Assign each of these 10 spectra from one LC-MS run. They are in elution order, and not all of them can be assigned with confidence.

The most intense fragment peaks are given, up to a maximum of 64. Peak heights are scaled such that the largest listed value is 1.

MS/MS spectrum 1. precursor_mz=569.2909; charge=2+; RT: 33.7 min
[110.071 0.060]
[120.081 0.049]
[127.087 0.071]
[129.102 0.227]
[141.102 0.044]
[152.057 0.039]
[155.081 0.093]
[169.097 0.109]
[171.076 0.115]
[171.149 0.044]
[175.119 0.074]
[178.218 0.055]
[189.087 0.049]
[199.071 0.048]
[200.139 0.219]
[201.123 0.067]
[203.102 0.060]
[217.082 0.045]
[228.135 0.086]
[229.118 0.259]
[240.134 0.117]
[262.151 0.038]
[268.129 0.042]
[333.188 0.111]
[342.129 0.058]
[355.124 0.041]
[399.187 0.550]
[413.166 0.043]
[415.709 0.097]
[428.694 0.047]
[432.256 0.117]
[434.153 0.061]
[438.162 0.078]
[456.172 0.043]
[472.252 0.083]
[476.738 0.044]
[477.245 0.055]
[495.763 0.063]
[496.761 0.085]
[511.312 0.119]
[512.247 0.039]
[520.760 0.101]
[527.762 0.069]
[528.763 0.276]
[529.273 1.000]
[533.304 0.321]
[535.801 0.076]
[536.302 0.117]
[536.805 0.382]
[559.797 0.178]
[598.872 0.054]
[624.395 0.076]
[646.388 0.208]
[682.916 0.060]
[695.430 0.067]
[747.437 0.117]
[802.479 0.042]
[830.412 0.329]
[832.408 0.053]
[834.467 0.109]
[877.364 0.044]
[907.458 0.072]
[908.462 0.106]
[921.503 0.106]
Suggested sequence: ESSSTLTVASR (0.99)
Monoisotopic mass: 1136.5673 Da | Explained intensity: 18% | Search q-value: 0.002 | Protein: A-kinase anchor protein 10, mitochondrial (AKAP10, O43572) | Observed mass: 1136.567 Da | Order taken from the database: E1-S2
Ion assignments: 175.119 = y1 +R, 262.151 = y2 +S, 333.188 = y3 +A, 432.256 = y4 +V, 533.304 = y5 +T, 646.388 = y6 +L, 747.437 = y7 +T, 834.467 = y8 +S, 921.503 = y9 +S, 217.082 = b2 +ES, 495.763 = y10-18(2+), 199.071 = b2-18, 189.087 = a2

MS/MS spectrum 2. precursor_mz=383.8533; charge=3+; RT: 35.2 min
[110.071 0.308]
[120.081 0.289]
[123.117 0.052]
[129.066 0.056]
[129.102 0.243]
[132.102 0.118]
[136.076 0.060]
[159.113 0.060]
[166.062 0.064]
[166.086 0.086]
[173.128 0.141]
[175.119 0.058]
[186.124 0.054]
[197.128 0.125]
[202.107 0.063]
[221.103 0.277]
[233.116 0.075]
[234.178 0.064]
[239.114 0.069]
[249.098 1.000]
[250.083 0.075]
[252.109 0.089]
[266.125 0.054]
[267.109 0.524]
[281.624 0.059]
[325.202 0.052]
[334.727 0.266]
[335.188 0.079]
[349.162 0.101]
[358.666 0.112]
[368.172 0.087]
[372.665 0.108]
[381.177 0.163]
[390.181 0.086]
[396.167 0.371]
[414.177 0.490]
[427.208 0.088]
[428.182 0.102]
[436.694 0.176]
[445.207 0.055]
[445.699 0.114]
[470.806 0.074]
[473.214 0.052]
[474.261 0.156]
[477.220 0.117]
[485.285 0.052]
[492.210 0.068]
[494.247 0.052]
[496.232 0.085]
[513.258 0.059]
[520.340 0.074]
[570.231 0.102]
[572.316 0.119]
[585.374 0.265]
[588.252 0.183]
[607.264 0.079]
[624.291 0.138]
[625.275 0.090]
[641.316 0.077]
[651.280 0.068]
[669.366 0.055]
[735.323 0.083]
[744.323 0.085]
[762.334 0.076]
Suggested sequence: EHFPNHQQL (0.95)
Monoisotopic mass: 1148.5363 Da | Explained intensity: 50% | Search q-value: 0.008 | Protein: Protein zyg-11 homolog B (ZYG11B, Q9C0D3) | Observed mass: 1148.538 Da | Order taken from the database: E1-H2, P4-N5
Ion assignments: 132.102 = y1 +L, 267.109 = b2 +EH, 414.177 = b3 +F, 625.275 = b5 +PN, 762.334 = b6 +H, 445.699 = b7(2+) +Q, 249.098 = b2-18, 396.167 = b3-18, 607.264 = b5-18, 744.323 = b6-18, 372.665 = b6-18(2+), 436.694 = b7-18(2+), 239.114 = a2, 252.109 = NH internal, 266.125 = HQ internal, 349.162 = PNH internal, 477.220 = PNHQ internal, 496.232 = HFPN internal, 110.071 = immonium H, 120.081 = immonium F

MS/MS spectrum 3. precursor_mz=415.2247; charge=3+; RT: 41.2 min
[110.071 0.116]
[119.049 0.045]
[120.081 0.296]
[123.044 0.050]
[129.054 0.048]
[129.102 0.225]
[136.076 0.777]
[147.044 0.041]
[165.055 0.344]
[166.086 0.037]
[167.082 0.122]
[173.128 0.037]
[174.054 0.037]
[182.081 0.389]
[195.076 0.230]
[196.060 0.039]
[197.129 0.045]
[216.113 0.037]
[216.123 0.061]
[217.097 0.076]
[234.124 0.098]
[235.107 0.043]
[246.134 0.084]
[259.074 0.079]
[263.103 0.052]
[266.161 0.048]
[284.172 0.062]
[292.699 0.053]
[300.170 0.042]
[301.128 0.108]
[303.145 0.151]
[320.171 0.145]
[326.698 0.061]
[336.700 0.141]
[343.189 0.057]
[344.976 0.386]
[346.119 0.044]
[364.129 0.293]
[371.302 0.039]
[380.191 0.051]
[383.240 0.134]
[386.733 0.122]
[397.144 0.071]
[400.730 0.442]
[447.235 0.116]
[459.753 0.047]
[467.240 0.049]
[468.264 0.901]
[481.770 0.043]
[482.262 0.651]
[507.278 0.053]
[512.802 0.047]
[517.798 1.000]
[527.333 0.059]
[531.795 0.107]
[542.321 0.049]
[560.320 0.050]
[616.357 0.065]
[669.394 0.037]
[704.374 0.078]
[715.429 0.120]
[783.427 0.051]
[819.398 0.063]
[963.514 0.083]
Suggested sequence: YRPVRQYVY (0.90)
Monoisotopic mass: 1242.6509 Da | Explained intensity: 31% | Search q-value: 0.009 | Protein: Constitutive coactivator of PPAR-gamma-like protein 1 (FAM120A, Q9NZB2) | Observed mass: 1242.652 Da | Order taken from the database: Y1-R2, P3-R5
Ion assignments: 182.081 = y1 +Y, 320.171 = b2 +YR, 336.700 = b5(2+) +PVR, 400.730 = b6(2+) +Q, 963.514 = b7 +Y, 482.262 = b7(2+), 531.795 = b8(2+) +V, 303.145 = b2-17, 783.427 = b6-17, 136.076 = immonium Y
Another precursor seems to contribute: EM[+15.9949]FDGSLYHK [z=3] - 284.172 = y2, 447.235 = y3, 560.320 = y4, 704.374 = y6, 819.398 = y7

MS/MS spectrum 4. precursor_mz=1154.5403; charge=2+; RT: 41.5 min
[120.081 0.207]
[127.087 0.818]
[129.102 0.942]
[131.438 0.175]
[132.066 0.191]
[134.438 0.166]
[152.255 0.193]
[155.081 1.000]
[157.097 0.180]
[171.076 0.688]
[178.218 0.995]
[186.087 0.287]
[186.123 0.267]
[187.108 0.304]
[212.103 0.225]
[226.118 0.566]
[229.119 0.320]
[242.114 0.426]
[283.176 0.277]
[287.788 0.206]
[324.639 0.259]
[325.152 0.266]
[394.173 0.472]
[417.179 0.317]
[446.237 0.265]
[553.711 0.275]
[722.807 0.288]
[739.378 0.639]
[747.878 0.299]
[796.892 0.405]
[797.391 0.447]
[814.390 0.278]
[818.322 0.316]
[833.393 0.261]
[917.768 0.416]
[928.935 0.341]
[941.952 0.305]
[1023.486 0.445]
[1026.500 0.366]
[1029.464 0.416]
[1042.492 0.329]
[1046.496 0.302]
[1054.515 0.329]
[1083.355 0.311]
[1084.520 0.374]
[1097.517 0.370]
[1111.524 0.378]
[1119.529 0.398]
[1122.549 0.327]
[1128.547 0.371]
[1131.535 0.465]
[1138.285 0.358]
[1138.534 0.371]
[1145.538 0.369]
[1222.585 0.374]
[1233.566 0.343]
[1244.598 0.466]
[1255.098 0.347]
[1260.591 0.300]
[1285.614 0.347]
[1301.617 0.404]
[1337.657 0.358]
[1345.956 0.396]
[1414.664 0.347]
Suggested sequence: none found
Observed mass: 2307.066 Da

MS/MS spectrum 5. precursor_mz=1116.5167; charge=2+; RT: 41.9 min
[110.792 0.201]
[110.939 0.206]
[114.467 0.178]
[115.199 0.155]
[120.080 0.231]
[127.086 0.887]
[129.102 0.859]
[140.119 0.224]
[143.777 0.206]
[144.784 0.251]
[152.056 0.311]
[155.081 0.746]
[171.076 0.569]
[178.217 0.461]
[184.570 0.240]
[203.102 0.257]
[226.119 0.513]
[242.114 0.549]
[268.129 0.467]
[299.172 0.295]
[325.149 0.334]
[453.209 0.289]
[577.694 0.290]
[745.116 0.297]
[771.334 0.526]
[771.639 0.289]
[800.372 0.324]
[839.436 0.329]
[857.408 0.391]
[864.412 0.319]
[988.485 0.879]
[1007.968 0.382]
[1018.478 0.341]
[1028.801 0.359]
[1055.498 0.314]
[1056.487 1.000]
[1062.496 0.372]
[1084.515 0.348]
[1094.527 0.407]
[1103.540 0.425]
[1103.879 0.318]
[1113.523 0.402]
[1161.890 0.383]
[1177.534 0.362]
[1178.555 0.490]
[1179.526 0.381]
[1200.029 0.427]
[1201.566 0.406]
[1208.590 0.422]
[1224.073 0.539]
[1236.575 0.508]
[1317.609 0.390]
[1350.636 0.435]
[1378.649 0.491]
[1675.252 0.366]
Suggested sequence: no confident match
Observed mass: 2231.019 Da

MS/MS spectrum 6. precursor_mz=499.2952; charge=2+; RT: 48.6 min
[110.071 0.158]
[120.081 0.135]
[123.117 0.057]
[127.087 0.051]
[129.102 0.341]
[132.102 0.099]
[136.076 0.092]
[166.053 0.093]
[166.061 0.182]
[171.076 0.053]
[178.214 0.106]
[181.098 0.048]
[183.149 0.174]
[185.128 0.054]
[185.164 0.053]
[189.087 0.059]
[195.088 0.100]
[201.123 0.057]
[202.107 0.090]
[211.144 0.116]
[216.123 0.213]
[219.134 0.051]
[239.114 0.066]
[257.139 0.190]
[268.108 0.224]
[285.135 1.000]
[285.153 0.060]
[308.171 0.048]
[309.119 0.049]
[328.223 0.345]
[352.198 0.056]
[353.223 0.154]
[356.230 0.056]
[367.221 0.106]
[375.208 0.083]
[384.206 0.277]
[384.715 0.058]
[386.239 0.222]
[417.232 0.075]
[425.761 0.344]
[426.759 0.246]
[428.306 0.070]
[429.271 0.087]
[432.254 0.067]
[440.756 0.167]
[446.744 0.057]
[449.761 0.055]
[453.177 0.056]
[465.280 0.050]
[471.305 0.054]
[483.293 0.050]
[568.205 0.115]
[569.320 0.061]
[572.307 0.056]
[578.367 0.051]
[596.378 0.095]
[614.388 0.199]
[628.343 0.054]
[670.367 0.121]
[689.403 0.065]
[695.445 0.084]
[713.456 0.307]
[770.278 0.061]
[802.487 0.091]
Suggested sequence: FHVGKTPIV (0.99)
Monoisotopic mass: 996.5757 Da | Explained intensity: 51% | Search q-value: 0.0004 | Protein: Alpha-2-HS-glycoprotein (AHSG, P12763) | Observed mass: 996.576 Da | Order taken from the database: G4-K5, P7-I8
Ion assignments: 328.223 = y3 +PIV, 429.271 = y4 +T, 614.388 = y6 +GK, 713.456 = y7 +V, 425.761 = y8(2+) +H, 285.135 = b2 +FH, 384.206 = b3 +V, 569.320 = b5 +GK, 670.367 = b6 +T, 440.756 = b8(2+) +PI, 596.378 = y6-18, 695.445 = y7-18, 375.208 = b7-18(2+), 257.139 = a2, 183.149 = PI-28 internal, 211.144 = PI internal, 386.239 = VGKT internal, 110.071 = immonium H, 120.081 = immonium F

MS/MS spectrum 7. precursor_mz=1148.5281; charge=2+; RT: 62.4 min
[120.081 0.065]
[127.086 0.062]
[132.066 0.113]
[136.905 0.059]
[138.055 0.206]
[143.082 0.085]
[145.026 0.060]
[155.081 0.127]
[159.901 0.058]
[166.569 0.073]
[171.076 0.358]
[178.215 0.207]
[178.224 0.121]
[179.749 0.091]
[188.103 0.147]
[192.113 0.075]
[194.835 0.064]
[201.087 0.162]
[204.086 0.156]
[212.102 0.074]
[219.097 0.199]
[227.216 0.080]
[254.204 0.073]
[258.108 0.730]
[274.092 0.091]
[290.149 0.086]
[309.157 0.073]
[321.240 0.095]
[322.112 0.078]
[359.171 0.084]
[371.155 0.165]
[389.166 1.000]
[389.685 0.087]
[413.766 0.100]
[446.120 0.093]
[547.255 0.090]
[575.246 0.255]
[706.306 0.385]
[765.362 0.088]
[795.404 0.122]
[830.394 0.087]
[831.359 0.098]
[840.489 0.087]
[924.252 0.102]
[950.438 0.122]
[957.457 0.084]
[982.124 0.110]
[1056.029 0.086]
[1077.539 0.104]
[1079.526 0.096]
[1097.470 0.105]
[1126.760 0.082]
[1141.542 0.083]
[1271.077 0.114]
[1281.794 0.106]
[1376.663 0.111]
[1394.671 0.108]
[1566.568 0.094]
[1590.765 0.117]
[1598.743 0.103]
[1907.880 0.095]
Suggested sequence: no confident match
Observed mass: 2295.042 Da

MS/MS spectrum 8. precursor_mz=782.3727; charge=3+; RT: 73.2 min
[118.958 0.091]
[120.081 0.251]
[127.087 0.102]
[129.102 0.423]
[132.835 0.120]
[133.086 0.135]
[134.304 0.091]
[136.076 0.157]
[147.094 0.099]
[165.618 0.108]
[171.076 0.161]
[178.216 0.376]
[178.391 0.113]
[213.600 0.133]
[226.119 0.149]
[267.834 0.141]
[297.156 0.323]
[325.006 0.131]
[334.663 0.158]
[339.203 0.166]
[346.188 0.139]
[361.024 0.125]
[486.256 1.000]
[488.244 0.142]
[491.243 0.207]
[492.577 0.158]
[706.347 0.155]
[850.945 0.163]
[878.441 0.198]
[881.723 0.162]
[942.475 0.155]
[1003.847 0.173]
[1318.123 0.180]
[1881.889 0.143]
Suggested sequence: none found
Observed mass: 2344.096 Da

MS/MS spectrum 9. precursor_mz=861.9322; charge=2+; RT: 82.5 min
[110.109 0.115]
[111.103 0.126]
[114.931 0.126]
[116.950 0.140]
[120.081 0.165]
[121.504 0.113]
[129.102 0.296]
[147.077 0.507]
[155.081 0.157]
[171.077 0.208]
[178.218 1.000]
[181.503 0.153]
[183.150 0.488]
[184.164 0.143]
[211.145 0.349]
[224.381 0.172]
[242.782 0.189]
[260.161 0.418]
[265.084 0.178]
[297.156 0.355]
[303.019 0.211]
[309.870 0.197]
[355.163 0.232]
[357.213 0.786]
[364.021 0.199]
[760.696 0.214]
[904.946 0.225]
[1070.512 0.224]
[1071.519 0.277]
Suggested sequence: unassigned
Observed mass: 1721.850 Da

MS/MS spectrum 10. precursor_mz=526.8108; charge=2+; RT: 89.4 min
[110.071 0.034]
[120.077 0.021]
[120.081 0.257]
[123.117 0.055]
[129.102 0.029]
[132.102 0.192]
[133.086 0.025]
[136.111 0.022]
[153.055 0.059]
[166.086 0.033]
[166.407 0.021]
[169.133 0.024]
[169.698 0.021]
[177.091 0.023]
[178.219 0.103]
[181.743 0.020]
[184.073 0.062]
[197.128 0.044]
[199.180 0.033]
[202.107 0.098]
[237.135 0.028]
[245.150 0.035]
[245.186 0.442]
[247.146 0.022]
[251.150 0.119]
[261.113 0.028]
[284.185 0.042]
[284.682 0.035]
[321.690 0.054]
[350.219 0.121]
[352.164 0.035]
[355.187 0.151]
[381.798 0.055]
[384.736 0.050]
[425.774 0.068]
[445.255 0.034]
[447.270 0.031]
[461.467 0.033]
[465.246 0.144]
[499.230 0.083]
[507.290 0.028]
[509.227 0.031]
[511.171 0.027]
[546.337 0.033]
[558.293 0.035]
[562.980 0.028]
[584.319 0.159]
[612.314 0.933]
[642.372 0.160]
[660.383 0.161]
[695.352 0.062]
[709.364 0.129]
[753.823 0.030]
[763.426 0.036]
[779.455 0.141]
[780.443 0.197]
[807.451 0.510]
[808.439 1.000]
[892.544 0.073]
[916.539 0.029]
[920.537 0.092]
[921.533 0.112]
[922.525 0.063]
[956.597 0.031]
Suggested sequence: IHVDFPVIL (0.99)
Monoisotopic mass: 1051.6066 Da | Explained intensity: 59% | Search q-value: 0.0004 | Protein: Tumor suppressor candidate 2 (TUSC2, O75896) | Observed mass: 1051.607 Da | Order taken from the database: I1-H2
Ion assignments: 132.102 = y1 +L, 245.186 = y2 +I, 251.150 = b2 +IH, 350.219 = b3 +V, 465.246 = b4 +D, 612.314 = b5 +F, 709.364 = b6 +P, 355.187 = b6(2+), 808.439 = b7 +V, 584.319 = a5, 780.443 = a7, 169.133 = PV-28 internal, 197.128 = PV internal, 237.135 = HV internal, 352.164 = HVD internal, 499.230 = HVDF internal, 110.071 = immonium H, 120.081 = immonium F

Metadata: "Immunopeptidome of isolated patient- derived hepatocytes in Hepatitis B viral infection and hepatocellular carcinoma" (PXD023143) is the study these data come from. organism=Homo sapiens. Recorded for this sample: extract: HLA-I bound peptides (immunoprecipitation). Prep note: protease digestion skipped. Instrument = Orbitrap Fusion Lumos; fragmentation = HCD.